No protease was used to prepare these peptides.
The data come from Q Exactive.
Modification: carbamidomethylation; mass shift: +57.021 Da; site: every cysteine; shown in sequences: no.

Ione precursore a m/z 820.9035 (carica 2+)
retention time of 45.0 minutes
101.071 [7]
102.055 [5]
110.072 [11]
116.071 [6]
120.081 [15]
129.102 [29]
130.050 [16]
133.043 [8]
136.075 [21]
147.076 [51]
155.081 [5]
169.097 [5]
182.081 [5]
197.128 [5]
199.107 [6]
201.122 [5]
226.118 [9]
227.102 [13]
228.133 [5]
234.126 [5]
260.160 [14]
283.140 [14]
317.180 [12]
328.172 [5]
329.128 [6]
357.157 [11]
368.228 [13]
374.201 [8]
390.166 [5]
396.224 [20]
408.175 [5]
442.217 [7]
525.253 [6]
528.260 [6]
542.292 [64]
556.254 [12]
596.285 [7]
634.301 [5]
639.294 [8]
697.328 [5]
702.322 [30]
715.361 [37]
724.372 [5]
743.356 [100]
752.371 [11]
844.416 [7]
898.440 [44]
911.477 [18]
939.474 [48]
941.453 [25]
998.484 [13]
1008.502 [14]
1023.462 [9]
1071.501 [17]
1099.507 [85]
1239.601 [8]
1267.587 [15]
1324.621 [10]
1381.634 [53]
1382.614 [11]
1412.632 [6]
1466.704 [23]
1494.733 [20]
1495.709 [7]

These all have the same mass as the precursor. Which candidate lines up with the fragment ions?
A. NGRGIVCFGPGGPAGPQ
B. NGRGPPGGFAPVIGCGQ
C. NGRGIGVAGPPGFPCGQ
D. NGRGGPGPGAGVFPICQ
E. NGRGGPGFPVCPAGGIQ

Answer: E
Ion matches (b and y): 3 for A, 4 for B, 3 for C, 5 for D and 18 for E.

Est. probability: 0.99
Fragment annotation: b8 (743.36); b11 (1099.51); y6 (542.29); b15 (1381.63); y1 (147.08); b10 (939.47); y9 (898.44); a8 (715.36); y7 (702.32); b16 (1494.73); int(PAGGI) (396.22); a10 (911.48); y1-NH3 (130.05); Imm-F (120.08); b13 (1267.59); y2 (260.16); int(PAGG) (283.14); y3 (317.18); int(PVC) (357.16); b14 (1324.62); int(PAG) (226.12); Imm-C(cam) (133.04); a13 (1239.60); y4 (374.20); b5 (442.22); b7 (596.29); Imm-Q (101.07); int(CPA) (329.13); int(GGI) (228.13); int(GP) (155.08); b3 (328.17); int(PV) (197.13); int(PA) (169.10); b13²⁺ (634.30)